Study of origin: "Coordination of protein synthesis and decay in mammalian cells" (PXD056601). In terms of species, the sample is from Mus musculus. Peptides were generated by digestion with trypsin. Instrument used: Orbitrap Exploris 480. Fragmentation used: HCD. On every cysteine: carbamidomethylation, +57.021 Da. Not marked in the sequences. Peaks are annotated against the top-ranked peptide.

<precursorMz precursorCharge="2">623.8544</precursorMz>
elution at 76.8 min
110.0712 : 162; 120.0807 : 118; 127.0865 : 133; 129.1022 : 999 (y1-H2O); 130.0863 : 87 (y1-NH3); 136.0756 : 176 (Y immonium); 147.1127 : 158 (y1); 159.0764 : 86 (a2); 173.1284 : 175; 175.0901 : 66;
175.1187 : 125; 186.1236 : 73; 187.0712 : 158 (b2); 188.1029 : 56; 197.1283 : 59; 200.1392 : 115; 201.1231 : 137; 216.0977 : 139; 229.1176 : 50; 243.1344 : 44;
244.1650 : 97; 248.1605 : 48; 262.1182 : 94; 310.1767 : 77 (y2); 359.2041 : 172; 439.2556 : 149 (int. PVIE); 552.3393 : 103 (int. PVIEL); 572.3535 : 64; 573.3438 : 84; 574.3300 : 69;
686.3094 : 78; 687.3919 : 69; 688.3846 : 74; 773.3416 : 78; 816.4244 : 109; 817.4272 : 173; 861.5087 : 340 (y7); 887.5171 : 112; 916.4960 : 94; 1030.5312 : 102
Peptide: DAAKPVIELYK (confidence 0.90)
Modified residues: none
Formula: C58H95N13O17
Precursor mass error: -2.1 ppm
Explained intensity: 44%
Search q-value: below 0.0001
Source protein: Adenylate kinase 4, mitochondrial (Ak4, Q9WUR9)
Location: 176-186
Taxon: Mus musculus
Observed mass: 1245.694 Da
Order not shown by the fragments: D1-A2, A3-K4, P5-L9